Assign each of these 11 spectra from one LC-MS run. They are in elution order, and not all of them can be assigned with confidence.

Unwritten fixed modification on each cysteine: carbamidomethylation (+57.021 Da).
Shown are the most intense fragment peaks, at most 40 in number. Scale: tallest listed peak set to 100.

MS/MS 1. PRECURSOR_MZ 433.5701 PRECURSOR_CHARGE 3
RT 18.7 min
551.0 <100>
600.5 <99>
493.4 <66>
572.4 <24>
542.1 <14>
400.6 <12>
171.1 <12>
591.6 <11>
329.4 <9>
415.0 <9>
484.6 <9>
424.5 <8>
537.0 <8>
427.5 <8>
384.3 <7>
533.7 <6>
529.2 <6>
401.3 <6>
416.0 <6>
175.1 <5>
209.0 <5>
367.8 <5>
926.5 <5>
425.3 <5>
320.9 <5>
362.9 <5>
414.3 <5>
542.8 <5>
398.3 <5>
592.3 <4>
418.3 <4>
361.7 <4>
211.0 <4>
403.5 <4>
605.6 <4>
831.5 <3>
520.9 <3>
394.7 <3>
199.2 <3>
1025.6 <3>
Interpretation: VVDHYRKPER 0.98
PTMs: none; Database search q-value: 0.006
Assignments:
175.1: y1
529.2: y4
424.5: y6 2+
493.4: y7 2+
329.4: y7 3+
551.0: y8 2+
600.5: y9 2+
400.6: y9 3+
199.2: b2
384.3: y3-NH3
831.5: y6-NH3
171.1: a2
484.6: y7-H2O 2+ or y7-NH3 2+
542.1: y8-H2O 2+ or y8-NH3 2+
591.6: y9-H2O 2+ or y9-NH3 2+

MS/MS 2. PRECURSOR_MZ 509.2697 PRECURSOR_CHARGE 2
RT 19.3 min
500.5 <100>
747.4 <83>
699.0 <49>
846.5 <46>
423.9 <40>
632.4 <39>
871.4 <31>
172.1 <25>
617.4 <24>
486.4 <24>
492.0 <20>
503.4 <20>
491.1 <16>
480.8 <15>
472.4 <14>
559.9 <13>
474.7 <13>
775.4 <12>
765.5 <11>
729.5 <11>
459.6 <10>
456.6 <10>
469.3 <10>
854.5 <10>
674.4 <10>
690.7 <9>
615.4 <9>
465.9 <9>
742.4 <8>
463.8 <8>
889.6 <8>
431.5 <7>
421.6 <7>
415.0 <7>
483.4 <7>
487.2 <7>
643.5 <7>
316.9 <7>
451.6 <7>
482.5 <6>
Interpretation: GNVDTRVEK 0.99
PTMs: none; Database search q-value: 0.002
Assignments:
632.4: y5
316.9: y5 2+
747.4: y6
846.5: y7
423.9: y7 2+
480.8: y8 2+
172.1: b2
487.2: b5
643.5: b6
742.4: b7
871.4: b8
729.5: y6-H2O
415.0: y7-H2O 2+
469.3: b5-H2O
500.5: precursor-H2O 2+

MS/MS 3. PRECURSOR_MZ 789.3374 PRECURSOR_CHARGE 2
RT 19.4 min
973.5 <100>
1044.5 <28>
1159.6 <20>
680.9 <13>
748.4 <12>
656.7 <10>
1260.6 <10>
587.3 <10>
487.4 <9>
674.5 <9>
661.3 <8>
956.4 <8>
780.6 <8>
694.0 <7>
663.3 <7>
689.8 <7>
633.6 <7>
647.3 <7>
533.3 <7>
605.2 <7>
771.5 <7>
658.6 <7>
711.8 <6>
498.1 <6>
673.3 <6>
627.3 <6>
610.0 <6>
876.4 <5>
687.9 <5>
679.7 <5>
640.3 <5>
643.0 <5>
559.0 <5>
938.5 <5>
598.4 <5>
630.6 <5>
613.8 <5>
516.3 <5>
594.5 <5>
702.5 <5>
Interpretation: unassigned

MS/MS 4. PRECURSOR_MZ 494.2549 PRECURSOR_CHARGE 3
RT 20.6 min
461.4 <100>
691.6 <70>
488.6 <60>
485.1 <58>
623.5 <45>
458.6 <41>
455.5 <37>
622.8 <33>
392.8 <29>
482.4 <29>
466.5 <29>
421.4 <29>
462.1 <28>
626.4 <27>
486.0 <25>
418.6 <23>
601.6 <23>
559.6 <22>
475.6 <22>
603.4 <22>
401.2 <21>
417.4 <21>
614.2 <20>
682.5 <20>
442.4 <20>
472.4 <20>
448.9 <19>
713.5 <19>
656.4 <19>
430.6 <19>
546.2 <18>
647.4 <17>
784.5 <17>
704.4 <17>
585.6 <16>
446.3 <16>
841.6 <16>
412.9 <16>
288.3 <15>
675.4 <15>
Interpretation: no confident match

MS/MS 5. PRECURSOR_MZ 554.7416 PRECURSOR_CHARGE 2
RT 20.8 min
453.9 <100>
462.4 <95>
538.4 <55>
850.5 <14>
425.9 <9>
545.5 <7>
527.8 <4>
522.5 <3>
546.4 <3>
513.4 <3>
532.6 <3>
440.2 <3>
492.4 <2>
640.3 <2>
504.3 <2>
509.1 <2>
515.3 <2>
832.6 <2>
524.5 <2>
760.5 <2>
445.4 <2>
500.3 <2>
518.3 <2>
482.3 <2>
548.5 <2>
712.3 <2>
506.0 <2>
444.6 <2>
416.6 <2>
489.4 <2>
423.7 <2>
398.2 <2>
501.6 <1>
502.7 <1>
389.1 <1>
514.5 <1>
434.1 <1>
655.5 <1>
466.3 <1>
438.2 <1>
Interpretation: no peptide assigned

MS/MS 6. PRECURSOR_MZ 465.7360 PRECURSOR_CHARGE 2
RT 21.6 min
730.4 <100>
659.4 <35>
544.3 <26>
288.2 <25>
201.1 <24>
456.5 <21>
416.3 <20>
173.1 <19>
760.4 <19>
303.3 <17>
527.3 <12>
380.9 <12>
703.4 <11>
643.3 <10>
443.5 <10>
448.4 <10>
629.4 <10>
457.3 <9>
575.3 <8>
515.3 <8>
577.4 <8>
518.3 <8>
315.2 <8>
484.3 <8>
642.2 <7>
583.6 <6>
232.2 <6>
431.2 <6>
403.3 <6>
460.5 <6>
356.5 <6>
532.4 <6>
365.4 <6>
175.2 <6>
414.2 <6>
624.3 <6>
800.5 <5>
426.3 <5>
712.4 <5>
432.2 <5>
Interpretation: AEADQIAGR 0.99
PTMs: none; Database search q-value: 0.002
Assignments:
175.2: y1
232.2: y2
303.3: y3
416.3: y4
544.3: y5
659.4: y6
730.4: y7
201.1: b2
515.3: b5
527.3: y5-NH3
712.4: y7-H2O
173.1: a2

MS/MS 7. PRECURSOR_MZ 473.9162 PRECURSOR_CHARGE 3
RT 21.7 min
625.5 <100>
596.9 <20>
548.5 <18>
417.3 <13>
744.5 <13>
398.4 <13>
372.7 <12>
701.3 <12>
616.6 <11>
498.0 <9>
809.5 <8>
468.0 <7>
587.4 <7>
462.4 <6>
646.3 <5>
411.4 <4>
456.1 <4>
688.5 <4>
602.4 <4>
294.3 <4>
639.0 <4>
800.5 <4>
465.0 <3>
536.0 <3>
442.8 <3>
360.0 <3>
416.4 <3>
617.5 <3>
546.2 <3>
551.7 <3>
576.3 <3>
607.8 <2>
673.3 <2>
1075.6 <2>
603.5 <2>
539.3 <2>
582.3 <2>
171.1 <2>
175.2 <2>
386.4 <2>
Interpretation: GIGPTYEDKAGRR 0.98
PTMs: none; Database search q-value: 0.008
Assignments:
175.2: y1
587.4: y5
294.3: y5 2+
416.4: y7 2+
498.0: y8 2+
548.5: y9 2+
596.9: y10 2+
398.4: y10 3+
625.5: y11 2+
171.1: b2
616.6: y11-H2O 2+
417.3: b8 2+ or y11 3+

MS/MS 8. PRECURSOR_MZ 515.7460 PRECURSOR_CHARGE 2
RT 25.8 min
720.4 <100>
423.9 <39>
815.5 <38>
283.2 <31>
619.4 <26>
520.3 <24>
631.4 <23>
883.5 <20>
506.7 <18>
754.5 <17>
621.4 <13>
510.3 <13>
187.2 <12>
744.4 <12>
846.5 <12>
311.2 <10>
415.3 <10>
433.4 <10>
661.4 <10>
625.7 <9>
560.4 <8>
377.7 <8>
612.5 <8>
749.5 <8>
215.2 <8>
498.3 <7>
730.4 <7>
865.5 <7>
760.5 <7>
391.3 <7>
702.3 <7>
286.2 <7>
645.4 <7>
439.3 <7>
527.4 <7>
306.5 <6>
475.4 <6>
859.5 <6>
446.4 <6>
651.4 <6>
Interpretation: FYTVESER 0.95
PTMs: none; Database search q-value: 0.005
Assignments:
391.3: y3
520.3: y4
619.4: y5
720.4: y6
883.5: y7
311.2: b2
286.2: y2-H2O
702.3: y6-H2O
865.5: y7-H2O
433.4: y7-H2O 2+
283.2: a2
506.7: precursor-H2O 2+

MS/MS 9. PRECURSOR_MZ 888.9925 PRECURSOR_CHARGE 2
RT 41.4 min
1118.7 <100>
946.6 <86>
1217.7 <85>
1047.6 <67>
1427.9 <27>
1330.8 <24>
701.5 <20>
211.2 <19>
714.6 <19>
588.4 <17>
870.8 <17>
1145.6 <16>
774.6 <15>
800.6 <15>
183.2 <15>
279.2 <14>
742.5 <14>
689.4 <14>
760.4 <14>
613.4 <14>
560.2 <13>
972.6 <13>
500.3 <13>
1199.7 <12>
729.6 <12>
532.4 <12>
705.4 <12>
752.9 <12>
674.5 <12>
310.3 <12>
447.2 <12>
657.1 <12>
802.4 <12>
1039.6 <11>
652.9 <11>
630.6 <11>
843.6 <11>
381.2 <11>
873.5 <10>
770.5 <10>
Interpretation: YDAPIIASPFTLELVK 0.85; alternatively something else 0.15
PTMs: none; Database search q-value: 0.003
Assignments:
946.6: y8
1217.7: y11
1330.8: y12
1427.9: y13
714.6: y13 2+
279.2: b2
447.2: b4
560.2: b5
1199.7: y11-H2O
657.1: y12-H2O 2+
705.4: y13-H2O 2+
532.4: a5

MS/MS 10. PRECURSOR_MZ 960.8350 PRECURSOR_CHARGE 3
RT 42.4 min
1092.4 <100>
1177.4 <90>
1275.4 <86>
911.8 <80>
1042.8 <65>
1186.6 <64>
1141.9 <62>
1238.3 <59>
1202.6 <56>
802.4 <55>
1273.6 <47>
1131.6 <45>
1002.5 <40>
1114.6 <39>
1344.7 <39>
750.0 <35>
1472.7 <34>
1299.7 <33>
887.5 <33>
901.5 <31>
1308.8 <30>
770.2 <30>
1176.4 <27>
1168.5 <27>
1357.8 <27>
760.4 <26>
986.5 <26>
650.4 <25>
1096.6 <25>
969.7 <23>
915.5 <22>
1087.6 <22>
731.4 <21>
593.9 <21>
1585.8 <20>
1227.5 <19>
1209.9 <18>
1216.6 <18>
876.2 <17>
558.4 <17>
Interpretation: ETTPVAVVFDAPDLVDDQLWPQLRR 0.90
PTMs: none; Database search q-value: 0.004
Assignments:
1096.6: y8
770.2: y12 2+
876.2: y14 2+
911.8: y15 2+
1042.8: y17 2+
1092.4: y18 2+
1141.9: y19 2+
1177.4: y20 2+
1275.4: y22 2+
1227.5: b12
1168.5: y20-H2O 2+ or y20-NH3 2+

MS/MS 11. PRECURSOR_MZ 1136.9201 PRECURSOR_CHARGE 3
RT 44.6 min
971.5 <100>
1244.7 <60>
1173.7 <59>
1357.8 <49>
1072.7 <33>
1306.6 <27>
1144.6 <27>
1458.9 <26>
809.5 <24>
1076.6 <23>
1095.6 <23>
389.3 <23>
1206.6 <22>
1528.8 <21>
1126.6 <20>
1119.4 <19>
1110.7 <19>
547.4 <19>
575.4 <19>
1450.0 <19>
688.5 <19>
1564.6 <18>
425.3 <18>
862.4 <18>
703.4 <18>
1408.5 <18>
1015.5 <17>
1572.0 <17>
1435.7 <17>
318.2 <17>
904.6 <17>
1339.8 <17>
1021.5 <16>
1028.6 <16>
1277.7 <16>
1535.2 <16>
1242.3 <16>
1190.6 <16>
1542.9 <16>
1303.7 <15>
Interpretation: VVAFVDDPATEPATDPLVDVIATTPADLDATLR 0.90
PTMs: none; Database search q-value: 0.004
Assignments:
389.3: y3
575.4: y5
688.5: y6
971.5: y9
1072.7: y10
1173.7: y11
1244.7: y12
1357.8: y13
1572.0: y15
1015.5: b10
1144.6: b11
1528.8: b15
1303.7: b26 2+
1339.8: y13-H2O
1126.6: b11-H2O

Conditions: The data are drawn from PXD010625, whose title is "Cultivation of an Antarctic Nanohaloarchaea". Sample details: run type: fraction series; organism: Candidatus Nanohaloarchaeum antarcticus with Halorubrum lacusprofundi (enrichment co-culture); material: cells (whole cell protein extract); extract: SDS-PAGE gel slice, in-gel trypsin digest; fraction: gel slice 52-95 kDa. The digesting enzyme was trypsin. What were the spectra measured on? Orbitrap Fusion Lumos. Fragments were measured at unit resolution, so match them within 0.5 m/z.